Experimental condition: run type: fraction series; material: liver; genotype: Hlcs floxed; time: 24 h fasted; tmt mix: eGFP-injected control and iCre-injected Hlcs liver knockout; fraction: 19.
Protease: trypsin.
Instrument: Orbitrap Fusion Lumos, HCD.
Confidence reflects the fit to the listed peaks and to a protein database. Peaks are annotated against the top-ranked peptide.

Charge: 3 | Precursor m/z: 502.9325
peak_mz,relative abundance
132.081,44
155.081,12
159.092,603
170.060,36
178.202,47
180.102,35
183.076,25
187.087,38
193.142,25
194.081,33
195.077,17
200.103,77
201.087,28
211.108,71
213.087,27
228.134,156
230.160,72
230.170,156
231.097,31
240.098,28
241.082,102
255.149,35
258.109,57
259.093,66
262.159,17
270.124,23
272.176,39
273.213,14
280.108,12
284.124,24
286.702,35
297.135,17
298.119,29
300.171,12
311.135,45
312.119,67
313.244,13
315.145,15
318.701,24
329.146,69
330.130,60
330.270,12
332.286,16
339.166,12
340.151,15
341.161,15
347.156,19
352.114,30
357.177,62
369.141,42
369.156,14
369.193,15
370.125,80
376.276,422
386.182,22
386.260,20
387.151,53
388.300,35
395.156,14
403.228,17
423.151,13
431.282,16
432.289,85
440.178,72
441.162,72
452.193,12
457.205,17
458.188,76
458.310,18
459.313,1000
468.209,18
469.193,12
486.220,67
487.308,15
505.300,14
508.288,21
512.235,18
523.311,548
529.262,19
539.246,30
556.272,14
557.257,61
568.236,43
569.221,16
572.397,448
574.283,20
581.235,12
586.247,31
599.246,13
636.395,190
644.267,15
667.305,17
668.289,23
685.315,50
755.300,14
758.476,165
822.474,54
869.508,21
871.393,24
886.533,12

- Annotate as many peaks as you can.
  159.092,immonium W
211.108,b2-NH3
228.134,b2
230.160,y2-CH4SO²⁺
230.170,cleaved tag
262.159,y2²⁺
286.702,y3-CH4SO²⁺
311.135,int(EAQ-H2O)
312.119,int(EEA-H2O)
318.701,y3²⁺
329.146,int(EAQ)
330.130,int(EEA)
339.166,b3-H2O
340.151,b3-NH3
357.177,b3
369.141,int(QEE-H2O)
376.276,y1
386.182,int(AQW)
387.151,int(QEE)
403.228,y4-NH3²⁺
458.188,int(QEEA)
459.313,y2-CH4SO
468.209,b4-H2O
469.193,b4-NH3
486.220,b4
505.300,y2-H2O
523.311,y2
529.262,a5
539.246,b5-H2O
557.257,b5
572.397,y3-CH4SO
636.395,y3
667.305,b6-H2O
668.289,b6-NH3
685.315,b6
758.476,y4-CH4SO
822.474,y4
871.393,b7
886.533,y5-CH4SO

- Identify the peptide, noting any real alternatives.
  VQEEAQWLM(ox)K(tmt)
Match confidence: high, 99%

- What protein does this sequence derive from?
  Cytochrome P450 2C40 (Cyp2c40, P56657), residues 145 to 154 (shared; other genes: 3).